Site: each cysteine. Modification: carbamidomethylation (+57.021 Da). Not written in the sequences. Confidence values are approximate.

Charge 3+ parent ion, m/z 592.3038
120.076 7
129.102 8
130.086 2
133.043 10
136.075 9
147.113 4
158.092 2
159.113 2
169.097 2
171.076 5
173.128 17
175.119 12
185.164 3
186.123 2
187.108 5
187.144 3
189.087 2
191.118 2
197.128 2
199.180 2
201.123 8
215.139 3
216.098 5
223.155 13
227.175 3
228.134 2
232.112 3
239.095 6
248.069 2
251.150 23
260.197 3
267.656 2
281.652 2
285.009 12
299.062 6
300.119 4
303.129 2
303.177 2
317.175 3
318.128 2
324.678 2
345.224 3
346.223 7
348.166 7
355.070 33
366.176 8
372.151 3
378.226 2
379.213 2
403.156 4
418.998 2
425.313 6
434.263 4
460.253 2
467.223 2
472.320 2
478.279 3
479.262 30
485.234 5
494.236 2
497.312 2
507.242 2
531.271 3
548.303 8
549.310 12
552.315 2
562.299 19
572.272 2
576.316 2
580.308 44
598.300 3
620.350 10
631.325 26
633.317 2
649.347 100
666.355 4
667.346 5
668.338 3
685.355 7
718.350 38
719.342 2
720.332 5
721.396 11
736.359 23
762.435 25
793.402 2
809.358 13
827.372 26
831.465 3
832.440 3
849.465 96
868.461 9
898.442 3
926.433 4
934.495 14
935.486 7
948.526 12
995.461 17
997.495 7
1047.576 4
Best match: HLDLTSCVSITNSSLK (confidence 0.99)
Mods: only the fixed ones; Monoisotopic mass: 1773.8931 Da; Precursor mass error: -2.0 ppm; Cleavages seen: 13 of 15; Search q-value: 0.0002; Source protein: F-box/LRR-repeat protein 2 (FBXL2, Q9UKC9); Location: 134-149; Organism: Homo sapiens; Stretches of unproven order: H1-L2
Annotated peaks: 649.347 y6, 849.465 y8, 580.308 b5, 479.262 b4, 827.372 b7, 762.435 y7, 251.150 b2, 562.299 b5-H2O, 995.461 b9-H2O, 173.128 internal SI-CO, 809.358 b7-H2O, 223.155 a2, 948.526 y9, 133.043 imm. C(cam), 548.303 y5, 201.123 internal SI, 129.102 y1-H2O, 366.176 b3, 348.166 b3-H2O, 667.346 b6, 171.076 internal TS-H2O, 187.108 internal VS, 216.098 internal TN, 926.433 b8, 434.263 y4, 147.113 y1, 832.440 y8-NH3, 831.465 y8-H2O, 260.197 y2, 187.144 internal LT-CO, 215.139 internal LT, 898.442 a8, 531.271 y5-NH3, 598.300 y11^2, 552.315 a5, 281.652 b5-H2O^2, 197.128 internal LT-H2O, 248.069 internal SC, 130.086 y1-NH3, 507.242 b9^2, 159.113 internal VS-CO, 169.097 internal VS-H2O, 189.087 internal TS, 303.129 internal TNS

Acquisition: Organisms in this study: Homo sapiens and Mus musculus. Digestion of the proteins employed trypsin. For these measurements the instrument was Q Exactive.